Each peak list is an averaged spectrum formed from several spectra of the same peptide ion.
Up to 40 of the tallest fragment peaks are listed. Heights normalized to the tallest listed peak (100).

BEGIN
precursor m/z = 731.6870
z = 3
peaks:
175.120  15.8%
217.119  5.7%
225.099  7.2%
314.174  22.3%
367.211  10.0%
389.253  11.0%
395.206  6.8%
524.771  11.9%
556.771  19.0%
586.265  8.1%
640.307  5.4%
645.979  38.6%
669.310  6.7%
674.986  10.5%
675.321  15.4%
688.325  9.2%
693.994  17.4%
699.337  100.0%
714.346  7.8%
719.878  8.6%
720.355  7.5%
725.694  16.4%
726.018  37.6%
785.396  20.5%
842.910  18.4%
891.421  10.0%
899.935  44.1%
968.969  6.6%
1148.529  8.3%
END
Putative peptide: LGSHNDMNFGKGTSSRDTLR (90%)
Modifications: none
Elemental formula: C89H145N31O32S
Matched intensity: 55%
Order taken from the database: N8-D17, T18-L19
Peak identities: 899.935 y(16)++; 645.979 y(17)+++; 726.018 parent-NH3+++; 785.396 y(14)++; 842.910 y(15)++; 693.994 y(19)+++; 725.694 parent-H2O+++; 175.120 y(1); 675.321 y(18)+++ 13C; 389.253 y(3); 674.986 y(18)+++; 367.211 a(4); 891.421 y(16)-NH3++; 719.878 y(13)++; 395.206 b(4)

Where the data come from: The sample originates from Escherichia coli. Method used for fragmentation: HCD.